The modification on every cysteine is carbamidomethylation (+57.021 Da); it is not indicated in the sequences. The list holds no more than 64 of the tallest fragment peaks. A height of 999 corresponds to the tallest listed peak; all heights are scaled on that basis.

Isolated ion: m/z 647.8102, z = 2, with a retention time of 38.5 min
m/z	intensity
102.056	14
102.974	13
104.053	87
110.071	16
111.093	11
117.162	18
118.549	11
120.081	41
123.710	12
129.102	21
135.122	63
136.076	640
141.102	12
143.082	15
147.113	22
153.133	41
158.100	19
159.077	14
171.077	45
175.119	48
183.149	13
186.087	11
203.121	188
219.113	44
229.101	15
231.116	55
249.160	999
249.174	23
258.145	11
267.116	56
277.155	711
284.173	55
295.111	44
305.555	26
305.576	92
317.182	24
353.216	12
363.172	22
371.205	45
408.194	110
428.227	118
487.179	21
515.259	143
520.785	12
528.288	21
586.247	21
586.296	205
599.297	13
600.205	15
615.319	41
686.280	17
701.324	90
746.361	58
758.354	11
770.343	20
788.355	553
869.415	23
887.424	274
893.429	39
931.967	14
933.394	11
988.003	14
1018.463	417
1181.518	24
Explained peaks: y1 at 153.133, y2 at 284.173, y3 at 371.205, y4 at 428.227, y5 at 515.259, y6 at 586.296, y7 at 701.324, y8 at 788.355, y9 at 887.424, y10 at 1018.463, y11 at 1181.518, b2 at 277.155, b3 at 408.194, y1-H2O at 135.122, y8-H2O at 770.343, y9-H2O at 869.415, a2 at 249.160, internal AS at 159.077, internal MV-CO at 203.121, internal MV at 231.116, internal YM-CO at 267.116, internal YM at 295.111, imm. M at 104.053, imm. Y at 136.076
Putative peptide: LYMVSDASGSMK(+6)
Estimated probability: 99%
Elemental formula: C48[13C]6H89N13O19S2 | Calculated monoisotopic mass: 1293.6040 Da | Precursor error: +1.4 ppm | Matched intensity: 84% | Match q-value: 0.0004 | Protein's organism: Mus musculus | Precursor neutral mass: 1293.606 Da | Stretches of unproven order: none

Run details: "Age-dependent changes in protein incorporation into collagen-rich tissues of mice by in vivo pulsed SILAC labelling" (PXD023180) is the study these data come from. The analysed material came from Mus musculus. The sample: treatment: pulsed SILAC heavy lysine diet. The digest was prepared with trypsin. Precursors were fragmented using HCD.